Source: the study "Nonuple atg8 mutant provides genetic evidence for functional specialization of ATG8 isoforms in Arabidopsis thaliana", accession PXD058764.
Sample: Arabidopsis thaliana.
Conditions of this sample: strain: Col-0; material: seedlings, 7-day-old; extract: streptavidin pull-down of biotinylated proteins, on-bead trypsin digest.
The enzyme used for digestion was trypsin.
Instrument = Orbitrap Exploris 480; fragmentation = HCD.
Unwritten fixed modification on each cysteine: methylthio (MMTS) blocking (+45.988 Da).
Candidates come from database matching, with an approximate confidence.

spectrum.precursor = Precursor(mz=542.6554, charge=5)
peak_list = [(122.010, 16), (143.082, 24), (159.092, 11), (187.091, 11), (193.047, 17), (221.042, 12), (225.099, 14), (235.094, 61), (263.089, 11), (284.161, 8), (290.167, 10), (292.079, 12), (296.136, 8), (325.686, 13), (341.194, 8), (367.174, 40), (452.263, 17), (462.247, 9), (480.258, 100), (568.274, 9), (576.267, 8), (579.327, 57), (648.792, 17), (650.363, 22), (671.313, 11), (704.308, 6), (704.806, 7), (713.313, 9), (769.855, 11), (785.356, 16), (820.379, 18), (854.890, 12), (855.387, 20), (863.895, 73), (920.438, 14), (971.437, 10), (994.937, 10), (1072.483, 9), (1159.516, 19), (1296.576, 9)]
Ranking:
* HSAALVAACISTIEHSTWNESNHGK (firm)
PTMs: only the fixed ones; Calculated mass: 2708.2435 Da; Mass error: -1.1 ppm; Share of listed intensity explained: 94%; Neutral mass: 2708.241 Da
Matched peaks:
480.258	b5
863.895	y15²⁺
235.094	int CI-CO
579.327	b6
367.174	b4
143.082	int AA
650.363	b7
855.387	y15-NH3²⁺
1159.516	y10
820.379	y14²⁺
648.792	y11²⁺
452.263	a5
193.047	int AC-CO
785.356	y7
225.099	b2
920.438	y16²⁺
325.686	b7²⁺
292.079	int AAC
854.890	y15-H2O²⁺
221.042	int AC
769.855	y13²⁺
159.092	Imm-W
671.313	y6
263.089	int CI
971.437	y8
290.167	b6²⁺
994.937	y17²⁺
462.247	b5-H2O
1072.483	y9
713.313	y12²⁺
1296.576	y11
341.194	y3
296.136	b3
576.267	y15³⁺
704.806	y12-NH3²⁺
704.308	y12-H2O²⁺